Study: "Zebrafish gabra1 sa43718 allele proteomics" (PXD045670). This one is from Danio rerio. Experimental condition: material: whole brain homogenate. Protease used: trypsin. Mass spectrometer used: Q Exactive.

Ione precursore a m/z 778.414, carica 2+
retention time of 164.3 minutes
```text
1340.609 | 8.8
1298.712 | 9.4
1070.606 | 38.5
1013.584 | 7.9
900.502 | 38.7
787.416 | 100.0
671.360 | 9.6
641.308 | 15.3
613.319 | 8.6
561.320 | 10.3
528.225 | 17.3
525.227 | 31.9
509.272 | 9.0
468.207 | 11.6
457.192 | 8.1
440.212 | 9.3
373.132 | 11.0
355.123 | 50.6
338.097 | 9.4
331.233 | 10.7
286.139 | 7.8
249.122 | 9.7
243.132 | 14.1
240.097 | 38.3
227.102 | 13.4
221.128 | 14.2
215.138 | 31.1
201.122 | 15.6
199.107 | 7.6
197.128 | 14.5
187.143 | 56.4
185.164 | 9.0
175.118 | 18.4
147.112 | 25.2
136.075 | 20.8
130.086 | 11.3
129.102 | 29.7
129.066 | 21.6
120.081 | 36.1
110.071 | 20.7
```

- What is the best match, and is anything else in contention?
  EQDLGLLPETEALK
Estimated probability: 99%

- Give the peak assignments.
  y1 = 147.112 | y3 = 331.233 | y5 = 561.320 | y7 = 787.416 | y8 = 900.502 | y9 = 1013.584 | y10 = 1070.606 | y12 = 1298.712 | b3 = 373.132 | y1-H2O = 129.102 | y1-NH3 = 130.086 | b2-H2O = 240.097 | b3-H2O = 355.123 | b4-H2O = 468.207 | b5-H2O = 525.227 | internal-PE-CO = 199.107 | internal-PE = 227.102 | internal-DLG = 286.139 | internal-PETE = 457.192 | internal-PETEA = 528.225 | internal-PETEAL = 641.308

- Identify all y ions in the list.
  y1, y3, y5, y7, y8, y9, y10 and y12.

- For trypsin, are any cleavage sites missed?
  No missed cleavages.